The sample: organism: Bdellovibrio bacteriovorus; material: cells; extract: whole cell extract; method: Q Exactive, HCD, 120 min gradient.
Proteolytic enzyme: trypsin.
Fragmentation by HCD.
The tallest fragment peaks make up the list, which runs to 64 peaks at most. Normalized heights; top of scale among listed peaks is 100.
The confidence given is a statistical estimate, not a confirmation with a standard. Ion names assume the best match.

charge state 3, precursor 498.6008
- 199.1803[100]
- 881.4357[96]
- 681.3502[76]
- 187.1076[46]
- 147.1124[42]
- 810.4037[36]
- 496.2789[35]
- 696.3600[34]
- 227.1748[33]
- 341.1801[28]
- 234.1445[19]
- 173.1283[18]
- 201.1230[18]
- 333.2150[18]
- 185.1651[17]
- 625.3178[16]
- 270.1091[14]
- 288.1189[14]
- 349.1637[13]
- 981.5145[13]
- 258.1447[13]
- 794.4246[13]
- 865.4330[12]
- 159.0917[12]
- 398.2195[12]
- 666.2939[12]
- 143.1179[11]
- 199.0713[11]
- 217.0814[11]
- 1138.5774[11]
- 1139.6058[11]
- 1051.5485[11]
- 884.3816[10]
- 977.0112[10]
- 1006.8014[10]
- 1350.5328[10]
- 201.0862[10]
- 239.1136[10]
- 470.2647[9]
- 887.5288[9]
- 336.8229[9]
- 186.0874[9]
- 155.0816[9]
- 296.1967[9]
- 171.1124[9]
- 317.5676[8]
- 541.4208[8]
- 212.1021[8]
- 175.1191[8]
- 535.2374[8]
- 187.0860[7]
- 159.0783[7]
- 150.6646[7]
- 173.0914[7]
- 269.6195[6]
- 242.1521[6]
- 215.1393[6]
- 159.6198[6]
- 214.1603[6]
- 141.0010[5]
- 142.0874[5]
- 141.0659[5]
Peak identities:
141.0659,int. SA-H2O
143.1179,int. AV-CO
147.1124,y1
159.0783,int. SA
171.1124,int. AV
173.0914,int. AE-CO
186.0874,int. AN
199.0713,int. ES-H2O
199.1803,a2
201.0862,int. AE
217.0814,int. ES
227.1748,b2
242.1521,int. AVA
258.1447,int. SAV
270.1091,int. ESA-H2O
288.1189,int. ESA
333.2150,y2
496.2789,y3
625.3178,y4
696.3600,y5
810.4037,y6
881.4357,y7
1051.5485,y9
1138.5774,y10
ID: LIESAVANAEYK(+58.01)K
Reliability: 70%
Alternative assignments: something else - 30%